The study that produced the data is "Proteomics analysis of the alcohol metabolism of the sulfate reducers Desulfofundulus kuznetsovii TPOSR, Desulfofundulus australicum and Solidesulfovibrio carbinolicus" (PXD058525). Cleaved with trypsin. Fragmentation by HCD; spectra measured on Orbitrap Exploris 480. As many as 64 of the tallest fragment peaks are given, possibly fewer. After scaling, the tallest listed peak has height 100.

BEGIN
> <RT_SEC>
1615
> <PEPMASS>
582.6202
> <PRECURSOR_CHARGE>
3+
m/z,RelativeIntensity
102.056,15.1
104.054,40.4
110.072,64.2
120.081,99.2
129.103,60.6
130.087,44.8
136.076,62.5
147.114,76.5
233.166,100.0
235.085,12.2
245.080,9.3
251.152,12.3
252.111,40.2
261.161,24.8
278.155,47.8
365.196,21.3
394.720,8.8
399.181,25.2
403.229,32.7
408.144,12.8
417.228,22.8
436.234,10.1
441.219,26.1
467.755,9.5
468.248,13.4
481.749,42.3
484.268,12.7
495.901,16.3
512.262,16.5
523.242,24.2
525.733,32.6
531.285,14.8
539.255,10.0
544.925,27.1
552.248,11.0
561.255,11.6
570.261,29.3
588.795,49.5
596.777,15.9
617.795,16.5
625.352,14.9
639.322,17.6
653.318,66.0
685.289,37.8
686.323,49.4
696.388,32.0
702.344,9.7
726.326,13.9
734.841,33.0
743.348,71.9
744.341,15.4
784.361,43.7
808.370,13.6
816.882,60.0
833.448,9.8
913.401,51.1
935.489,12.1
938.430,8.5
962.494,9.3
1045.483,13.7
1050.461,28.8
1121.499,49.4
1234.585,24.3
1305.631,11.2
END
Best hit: LFNHLAHEVDEYMK (prob. 0.99)
PTMs: none | Calculated monoisotopic mass: 1744.8243 Da | Error: +8.3 ppm | Cleavages seen: 13 of 13 | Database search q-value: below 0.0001 | Source protein: Uncharacterized protein (C3Y92_08715, A0A4V0YQS3) | Protein positions: 65-78 | Neutral mass: 1744.839 Da | Residues the ladder does not order: none
Fragment assignments:
y(1): 147.114
y(2): 278.155
y(3): 441.219
y(4): 570.261
y(5): 685.289
y(6): 784.361
y(7): 913.401
y(8): 1050.461
y(8)(2+): 525.733
y(9): 1121.499
y(9)(2+): 561.255
y(10): 1234.585
y(10)(2+): 617.795
y(11)(2+): 686.323
y(12)(2+): 743.348
y(12)(3+): 495.901
y(13)(2+): 816.882
y(13)(3+): 544.925
b(2): 261.161
b(4): 512.262
b(5): 625.352
b(6): 696.388
b(7): 833.448
b(7)(2+): 417.228
b(8): 962.494
b(8)(2+): 481.749
b(9)(2+): 531.285
b(10)(2+): 588.795
b(11): 1305.631
b(11)(2+): 653.318
y(1)-H2O: 129.103
y(1)-NH3: 130.087
y(4)-H2O: 552.248
y(13)-NH3(2+): 808.370
a(2): 233.166
a(4): 484.268
internal DE: 245.080
internal HL: 251.152
internal NH: 252.111
internal NHL: 365.196
internal FNH: 399.181
internal DEY: 408.144
internal NHLA: 436.234
immonium E: 102.056
immonium M: 104.054
immonium H: 110.072
immonium F: 120.081
immonium Y: 136.076